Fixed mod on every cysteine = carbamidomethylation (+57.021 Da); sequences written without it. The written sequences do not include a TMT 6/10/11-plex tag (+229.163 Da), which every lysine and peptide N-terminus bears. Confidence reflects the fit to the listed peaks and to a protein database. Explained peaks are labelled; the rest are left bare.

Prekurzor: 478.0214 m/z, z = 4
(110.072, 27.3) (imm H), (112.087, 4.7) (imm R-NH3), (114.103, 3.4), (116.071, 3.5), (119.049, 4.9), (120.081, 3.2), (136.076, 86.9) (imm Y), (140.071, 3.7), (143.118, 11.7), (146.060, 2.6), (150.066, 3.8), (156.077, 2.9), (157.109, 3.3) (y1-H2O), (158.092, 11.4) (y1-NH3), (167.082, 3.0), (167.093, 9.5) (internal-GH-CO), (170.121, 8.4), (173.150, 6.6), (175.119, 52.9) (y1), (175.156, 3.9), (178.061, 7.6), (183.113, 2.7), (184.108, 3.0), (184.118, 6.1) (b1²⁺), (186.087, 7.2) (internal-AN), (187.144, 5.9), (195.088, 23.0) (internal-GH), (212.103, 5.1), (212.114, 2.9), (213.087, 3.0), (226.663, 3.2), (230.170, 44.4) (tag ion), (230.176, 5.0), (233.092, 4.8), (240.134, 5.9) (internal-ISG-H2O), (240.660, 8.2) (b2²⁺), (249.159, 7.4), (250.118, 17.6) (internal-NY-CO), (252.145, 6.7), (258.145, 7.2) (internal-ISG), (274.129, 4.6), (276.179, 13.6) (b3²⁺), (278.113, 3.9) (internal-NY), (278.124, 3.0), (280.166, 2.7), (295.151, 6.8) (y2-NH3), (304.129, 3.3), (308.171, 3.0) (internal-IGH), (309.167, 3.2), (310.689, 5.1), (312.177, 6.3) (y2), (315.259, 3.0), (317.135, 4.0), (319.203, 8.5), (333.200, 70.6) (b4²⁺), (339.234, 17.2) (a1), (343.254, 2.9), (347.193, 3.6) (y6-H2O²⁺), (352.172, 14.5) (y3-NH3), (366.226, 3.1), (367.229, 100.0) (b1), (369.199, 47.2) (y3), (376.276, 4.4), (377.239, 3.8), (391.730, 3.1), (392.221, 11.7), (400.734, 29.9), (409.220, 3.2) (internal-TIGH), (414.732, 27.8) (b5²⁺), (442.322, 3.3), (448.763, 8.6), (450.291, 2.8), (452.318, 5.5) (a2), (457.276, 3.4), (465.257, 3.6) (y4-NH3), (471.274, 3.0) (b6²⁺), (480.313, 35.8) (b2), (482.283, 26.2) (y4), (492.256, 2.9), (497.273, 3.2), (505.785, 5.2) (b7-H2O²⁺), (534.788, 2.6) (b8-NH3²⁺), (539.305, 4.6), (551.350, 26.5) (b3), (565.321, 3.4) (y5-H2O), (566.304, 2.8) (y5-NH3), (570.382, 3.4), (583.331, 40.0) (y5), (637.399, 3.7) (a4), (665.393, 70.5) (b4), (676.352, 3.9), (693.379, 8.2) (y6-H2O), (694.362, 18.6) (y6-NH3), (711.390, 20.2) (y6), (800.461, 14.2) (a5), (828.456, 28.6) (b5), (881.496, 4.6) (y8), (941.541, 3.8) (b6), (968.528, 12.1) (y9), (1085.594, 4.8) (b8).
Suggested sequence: HIANYISGIQTIGHR (almost certain, 99%)
Monoisotopic mass: 1908.0533 Da | Mass error: +1.7 ppm | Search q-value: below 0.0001 | Source protein: Splicing factor 3B subunit 3 (SF3B3, Q15393) | Protein positions: 985-999 | Organism: Homo sapiens | Observed mass: 1908.056 Da | Stretches of unproven order: none

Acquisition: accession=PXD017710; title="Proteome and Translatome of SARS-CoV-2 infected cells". The specimen is from Homo sapiens. Sample conditions: run type: fraction series; material: cells; fraction: 7. Protease for the digest: trypsin. The instrument in this experiment was Q Exactive HF; ions were fragmented by HCD.